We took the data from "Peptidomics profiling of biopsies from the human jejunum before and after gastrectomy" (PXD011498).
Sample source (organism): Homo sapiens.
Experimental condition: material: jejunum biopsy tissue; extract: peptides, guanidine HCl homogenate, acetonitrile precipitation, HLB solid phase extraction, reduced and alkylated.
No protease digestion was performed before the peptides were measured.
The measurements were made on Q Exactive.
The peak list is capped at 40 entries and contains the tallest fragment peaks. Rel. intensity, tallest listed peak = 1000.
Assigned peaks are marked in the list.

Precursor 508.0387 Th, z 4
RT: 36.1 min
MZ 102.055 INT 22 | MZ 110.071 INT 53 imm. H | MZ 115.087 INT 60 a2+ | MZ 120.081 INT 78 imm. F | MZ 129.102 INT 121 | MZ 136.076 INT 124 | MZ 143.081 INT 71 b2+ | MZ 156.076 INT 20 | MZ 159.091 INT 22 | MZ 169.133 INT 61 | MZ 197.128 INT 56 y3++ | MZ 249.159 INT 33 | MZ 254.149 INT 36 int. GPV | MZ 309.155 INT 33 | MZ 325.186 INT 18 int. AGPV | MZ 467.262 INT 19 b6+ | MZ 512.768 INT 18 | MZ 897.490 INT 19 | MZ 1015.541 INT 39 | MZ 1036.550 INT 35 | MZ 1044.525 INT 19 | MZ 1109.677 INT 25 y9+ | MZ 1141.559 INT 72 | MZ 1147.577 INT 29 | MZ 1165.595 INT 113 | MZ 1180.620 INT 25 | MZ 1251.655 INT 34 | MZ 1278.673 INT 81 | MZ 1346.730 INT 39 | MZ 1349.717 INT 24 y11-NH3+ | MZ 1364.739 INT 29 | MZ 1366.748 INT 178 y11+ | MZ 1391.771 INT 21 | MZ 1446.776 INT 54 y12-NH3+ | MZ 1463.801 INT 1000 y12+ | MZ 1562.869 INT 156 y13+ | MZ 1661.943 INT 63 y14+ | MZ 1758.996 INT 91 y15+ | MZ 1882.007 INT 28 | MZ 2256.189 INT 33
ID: AAAGPVVPPC(cam)PGRIRHFKV (0.90)
Modifications: carbamidomethylation on C10; Chemical formula: C92H149N29O21S; Precursor error: +2.6 ppm; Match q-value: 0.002; Protein match: Alpha-2-HS-glycoprotein (AHSG, P02765); Taxon: Homo sapiens; Order not shown by the fragments: A3-G4, P9-C10, P11-H16, F17-V19